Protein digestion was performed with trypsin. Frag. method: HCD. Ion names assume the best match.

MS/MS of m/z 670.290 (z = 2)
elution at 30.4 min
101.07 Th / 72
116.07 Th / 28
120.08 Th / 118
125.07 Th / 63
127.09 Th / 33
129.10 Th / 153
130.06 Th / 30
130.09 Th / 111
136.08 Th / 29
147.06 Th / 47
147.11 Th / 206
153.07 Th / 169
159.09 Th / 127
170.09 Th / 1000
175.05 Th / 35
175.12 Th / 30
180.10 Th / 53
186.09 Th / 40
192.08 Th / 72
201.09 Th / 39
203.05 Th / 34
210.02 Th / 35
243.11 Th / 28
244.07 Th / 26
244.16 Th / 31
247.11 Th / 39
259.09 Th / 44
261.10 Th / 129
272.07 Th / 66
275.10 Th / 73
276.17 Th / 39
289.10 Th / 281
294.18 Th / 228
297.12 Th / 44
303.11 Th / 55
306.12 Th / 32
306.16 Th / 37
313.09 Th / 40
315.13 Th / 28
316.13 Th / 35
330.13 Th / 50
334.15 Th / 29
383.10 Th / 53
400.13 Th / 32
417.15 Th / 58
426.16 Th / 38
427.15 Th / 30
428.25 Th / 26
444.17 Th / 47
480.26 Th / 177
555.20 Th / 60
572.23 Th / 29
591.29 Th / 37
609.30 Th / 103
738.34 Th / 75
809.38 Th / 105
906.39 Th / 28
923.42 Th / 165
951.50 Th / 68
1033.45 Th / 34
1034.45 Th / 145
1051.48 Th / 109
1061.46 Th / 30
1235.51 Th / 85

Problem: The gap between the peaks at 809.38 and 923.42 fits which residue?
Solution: The spacing comes out at 114.04. That corresponds to asparagine (N), residue mass 114.04.

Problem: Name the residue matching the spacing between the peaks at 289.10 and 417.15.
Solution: For a gap of 128.05, the match is glutamine (Q), with residue mass 128.06.

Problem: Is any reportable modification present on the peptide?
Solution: Yes, record carbamylation on the N-terminus.

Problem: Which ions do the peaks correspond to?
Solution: imm. Q = 101.07, imm. F = 120.08, y1-18 = 129.10, y1-17 = 130.09, y1 = 147.11, imm. W = 159.09, int NA = 186.09, int AE = 201.09, int QN = 243.11, int EE = 259.09, a2 = 261.10, b2-17 = 272.07, y2-18 = 276.17, b2 = 289.10, y2 = 294.18, int NAE-18 = 297.12, int WF-28 = 306.16, int NAE = 315.13, int EW = 316.13, int AEE = 330.13, int WF = 334.15, b3-17 = 400.13, b3 = 417.15, int NAEE = 444.17, y3 = 480.26, y4-18 = 591.29, y4 = 609.30, y5 = 738.34, y6 = 809.38, y7 = 923.42, y8-17 = 1034.45, y8 = 1051.48

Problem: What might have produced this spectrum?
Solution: (+43.01)-NMQNAEEWFK 0.99

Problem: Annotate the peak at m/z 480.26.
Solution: m/z 480.26, ion y3, the last 3 residues (WFK), charge 1+.

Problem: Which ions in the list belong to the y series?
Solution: y1, y2, y3, y4, y5, y6, y7 and y8.

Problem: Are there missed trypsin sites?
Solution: Zero missed sites.

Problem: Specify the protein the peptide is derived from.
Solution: Neurofilament light polypeptide (NEFL, P07196), residues 272 to 281.